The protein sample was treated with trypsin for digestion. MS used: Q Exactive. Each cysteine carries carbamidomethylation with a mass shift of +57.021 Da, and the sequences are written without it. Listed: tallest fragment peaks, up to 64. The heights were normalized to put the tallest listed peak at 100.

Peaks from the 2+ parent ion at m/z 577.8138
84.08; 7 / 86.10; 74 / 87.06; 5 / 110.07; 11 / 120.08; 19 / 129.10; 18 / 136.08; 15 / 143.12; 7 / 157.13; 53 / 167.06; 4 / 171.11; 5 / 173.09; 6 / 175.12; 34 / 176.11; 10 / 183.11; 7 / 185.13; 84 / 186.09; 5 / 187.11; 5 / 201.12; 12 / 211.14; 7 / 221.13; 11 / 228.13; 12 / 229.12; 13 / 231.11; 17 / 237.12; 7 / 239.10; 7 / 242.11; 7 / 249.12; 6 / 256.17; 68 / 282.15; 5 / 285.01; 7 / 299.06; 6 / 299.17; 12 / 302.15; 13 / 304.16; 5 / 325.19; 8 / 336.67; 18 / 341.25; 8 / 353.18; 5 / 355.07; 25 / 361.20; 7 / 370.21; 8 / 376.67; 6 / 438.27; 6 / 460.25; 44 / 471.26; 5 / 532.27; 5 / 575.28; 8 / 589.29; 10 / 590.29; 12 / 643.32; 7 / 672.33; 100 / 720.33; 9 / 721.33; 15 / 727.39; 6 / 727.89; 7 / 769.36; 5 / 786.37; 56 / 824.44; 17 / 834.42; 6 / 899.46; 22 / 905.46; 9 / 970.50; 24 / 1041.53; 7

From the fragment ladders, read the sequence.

With a charge of 2+, the precursor at m/z 577.8138 amounts to 1153.613 Da as a neutral molecule.

y ladder, starting at 19.018 for water plus a proton, read from the C-terminus:
y1 175.12: +156.10 = R
y2 304.16: +129.04 = E
y 460.25: +156.09 = tentatively R, or G + V, order unknown
y 575.28: +115.03 = D
y 672.33: +97.05 = P
y 786.37: +114.04 = N
y 899.46: +113.09 = L/I
y 970.50: +71.04 = A
y 1041.53: +71.03 = A
MH+ minus the last y ion: 113.09 = L/I

From the N-terminus, the b series, with one proton (1.007) as its origin:
b2 185.13: +184.12 = tentatively A + L/I, order unknown
b3 256.17: +71.04 = A

From these steps alone: LAALNPD[156.09 Da]ER. Any L could be I.

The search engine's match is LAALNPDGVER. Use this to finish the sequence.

GV accounts for the 156.09 gap (calc. 156.090).
The whole peptide comes to 1153.609 Da, against 1153.613 measured.

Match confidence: 0.99
Labelled peaks:
86.10 imm. L/I
87.06 imm. N
157.13 a2
175.12 y1
185.13 b2
201.12 internal VE-CO
228.13 internal LN
229.12 internal VE
256.17 b3
299.17 internal ALN
304.16 y2
325.19 internal LNP
336.67 y6(2+)
370.21 internal AALN
460.25 y4
575.28 y5
672.33 y6
786.37 y7
899.46 y8
970.50 y9
1041.53 y10